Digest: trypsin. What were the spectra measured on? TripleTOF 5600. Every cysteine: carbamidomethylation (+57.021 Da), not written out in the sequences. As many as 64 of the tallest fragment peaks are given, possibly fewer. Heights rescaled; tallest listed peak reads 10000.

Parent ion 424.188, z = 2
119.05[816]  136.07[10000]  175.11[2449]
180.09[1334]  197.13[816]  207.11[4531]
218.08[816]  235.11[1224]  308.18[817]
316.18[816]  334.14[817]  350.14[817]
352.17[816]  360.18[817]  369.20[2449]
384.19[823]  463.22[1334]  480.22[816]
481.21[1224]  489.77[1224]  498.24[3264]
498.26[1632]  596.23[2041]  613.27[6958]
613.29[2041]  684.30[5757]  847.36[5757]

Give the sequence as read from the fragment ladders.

A precursor at m/z 424.188 with charge 2+ means a neutral mass of 846.361 Da.

y-ion series, C-terminus onward, starting at 19.018 (water plus a proton):
y1 175.11: +156.09 = R
y3 369.20: +194.09 = a mass that would fit G + H, or P + P
y4 498.24: +129.04 = E
y5 613.27: +115.03 = D
y6 684.30: +71.03 = A
Last y ion to whole peptide (MH+): 163.07 = Y

b series, N-terminal end first, starting from the mass of a proton (1.007):
b2 235.11: +234.10 = a mass that would fit A + Y, or F + S, or H + P
b3 350.14: +115.03 = D

So far the sequence reads YADE[194.09 Da]R, with masses in place of the unread parts.

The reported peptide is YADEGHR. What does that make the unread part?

- GH: calculated 194.080, observed 194.09
The whole peptide comes to 846.362 Da, against 846.361 measured.

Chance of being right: 99%
Annotation: 136.07 [imm Y], 175.11 [y_1], 207.11 [a_2], 235.11 [b_2], 334.14 [y_6-NH3 2+], 350.14 [b_3], 352.17 [y_3-NH3], 369.20 [y_3], 480.22 [y_4-H2O], 481.21 [y_4-NH3], 498.24 [y_4], 596.23 [y_5-NH3], 613.27 [y_5], 684.30 [y_6], 847.36 [parent]